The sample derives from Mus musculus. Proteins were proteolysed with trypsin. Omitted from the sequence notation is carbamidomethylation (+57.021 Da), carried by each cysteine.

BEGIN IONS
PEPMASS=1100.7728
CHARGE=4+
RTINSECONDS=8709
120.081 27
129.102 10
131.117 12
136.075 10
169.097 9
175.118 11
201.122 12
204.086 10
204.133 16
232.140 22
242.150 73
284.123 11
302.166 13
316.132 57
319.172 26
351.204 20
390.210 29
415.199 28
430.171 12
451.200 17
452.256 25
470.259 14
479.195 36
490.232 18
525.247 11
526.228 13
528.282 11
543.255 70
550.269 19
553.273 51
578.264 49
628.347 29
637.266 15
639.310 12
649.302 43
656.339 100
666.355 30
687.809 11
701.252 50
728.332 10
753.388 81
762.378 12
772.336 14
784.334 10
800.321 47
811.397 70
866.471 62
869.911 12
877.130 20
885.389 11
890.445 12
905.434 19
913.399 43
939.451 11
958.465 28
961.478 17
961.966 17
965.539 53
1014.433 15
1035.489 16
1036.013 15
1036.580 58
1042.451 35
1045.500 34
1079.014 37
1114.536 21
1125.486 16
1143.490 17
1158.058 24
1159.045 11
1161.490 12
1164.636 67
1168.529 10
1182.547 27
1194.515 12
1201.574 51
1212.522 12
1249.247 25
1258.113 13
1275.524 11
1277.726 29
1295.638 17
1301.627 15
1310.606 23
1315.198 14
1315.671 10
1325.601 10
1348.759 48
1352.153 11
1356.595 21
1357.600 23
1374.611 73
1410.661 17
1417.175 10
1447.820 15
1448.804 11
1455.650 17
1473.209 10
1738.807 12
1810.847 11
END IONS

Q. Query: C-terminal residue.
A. Residue: lysine (K).

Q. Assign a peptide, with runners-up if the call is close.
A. LQWDIPGECQEVIETSLSSASFLANDVDLHSFPFDTFGK
Estimated probability: 0.99

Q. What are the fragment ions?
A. 120.081 = immonium F, 129.102 = y1-H2O, 204.133 = y2, 242.150 = b2, 284.123 = internal PGE, 351.204 = y3, 415.199 = internal WDI, 430.171 = internal QWD, 452.256 = y4, 470.259 = internal QEVI, 525.247 = b4-H2O, 526.228 = b4-NH3, 543.255 = b4, 628.347 = a5, 639.310 = b5-NH3, 656.339 = b5, 701.252 = internal PGECQE, 753.388 = b6, 811.397 = y7, 869.911 = y15++, 905.434 = y16++, 939.451 = b8, 958.465 = y8, 961.966 = y17++, 1035.489 = y18++, 1045.500 = y9, 1079.014 = y19++, 1114.536 = y20++, 1158.058 = y21++, 1182.547 = y10, 1201.574 = y22++, 1258.113 = y23++, 1295.638 = y11, 1301.627 = y24++, 1352.153 = y25++, 1356.595 = b11, 1357.600 = b11 isotope, 1410.661 = y12, 1455.650 = b12, 1473.209 = y27++, 1738.807 = y15

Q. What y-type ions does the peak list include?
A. y2, y3, y4, y7, y8, y9, y10, y11, y12, y15, y16, y17, y18, y19, y20, y21, y22, y23, y24, y25 and y27.

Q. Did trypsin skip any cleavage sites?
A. Missed cleavages: none.

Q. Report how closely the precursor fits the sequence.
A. Since the calculated m/z is 1100.7730, the error works out to -0.2 ppm.

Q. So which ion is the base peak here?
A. m/z 656.339 is labelled b5, which refers to the first 5 residues (LQWDI), charge 1+.